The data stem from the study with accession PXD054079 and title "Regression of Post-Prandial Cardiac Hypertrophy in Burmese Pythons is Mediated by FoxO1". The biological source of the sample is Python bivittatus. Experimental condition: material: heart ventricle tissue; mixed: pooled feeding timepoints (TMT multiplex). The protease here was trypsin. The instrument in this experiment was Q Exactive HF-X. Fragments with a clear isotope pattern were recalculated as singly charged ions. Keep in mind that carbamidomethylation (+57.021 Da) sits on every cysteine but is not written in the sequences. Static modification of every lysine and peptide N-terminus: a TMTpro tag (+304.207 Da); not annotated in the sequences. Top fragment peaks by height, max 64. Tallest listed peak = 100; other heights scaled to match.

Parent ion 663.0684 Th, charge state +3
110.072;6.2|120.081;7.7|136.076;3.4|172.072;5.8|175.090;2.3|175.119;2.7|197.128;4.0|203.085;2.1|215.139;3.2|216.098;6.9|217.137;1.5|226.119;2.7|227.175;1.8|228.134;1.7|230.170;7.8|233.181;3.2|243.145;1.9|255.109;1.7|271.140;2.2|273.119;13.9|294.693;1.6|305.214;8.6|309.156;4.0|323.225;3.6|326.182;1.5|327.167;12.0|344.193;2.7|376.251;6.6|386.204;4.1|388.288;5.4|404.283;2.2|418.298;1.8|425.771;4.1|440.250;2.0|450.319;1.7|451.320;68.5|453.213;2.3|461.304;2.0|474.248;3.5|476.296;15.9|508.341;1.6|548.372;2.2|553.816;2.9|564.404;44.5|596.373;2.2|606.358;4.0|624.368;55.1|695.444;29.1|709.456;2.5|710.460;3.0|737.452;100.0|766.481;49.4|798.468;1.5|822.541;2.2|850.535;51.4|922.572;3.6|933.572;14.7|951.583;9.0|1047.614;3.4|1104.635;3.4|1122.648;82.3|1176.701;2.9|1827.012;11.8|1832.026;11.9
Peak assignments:
120.08 → imm F
172.07 → internal NG
175.09 → internal AM-CO
197.13 → internal IT-H2O
203.09 → internal AM
215.14 → internal IT
216.10 → internal TN
227.18 → internal II
228.13 → internal GVA
255.11 → internal TNG-H2O
271.14 → internal NGV
273.12 → internal TNG
305.21 → intact tag
376.25 → b1
386.20 → internal ITNG
451.32 → y1
564.40 → y2
596.37 → a3
606.36 → b3-H2O
624.37 → b3
695.44 → y3
709.46 → a4
737.45 → b4
766.48 → y4
822.54 → a5
850.54 → b5
922.57 → y6
933.57 → b6-H2O
951.58 → b6
1047.61 → b7-H2O
1104.64 → b8-H2O
1122.65 → b8
Possible sequences:
- ATFIITNGVAMLK, probability 99%
PTMs: only the fixed ones
Precursor mass error: +0.0 ppm
Intensity explained: 82%
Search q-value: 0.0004
Organism: Python bivittatus
Neutral mass: 1986.183 Da
Residues the ladder does not order: T2-F3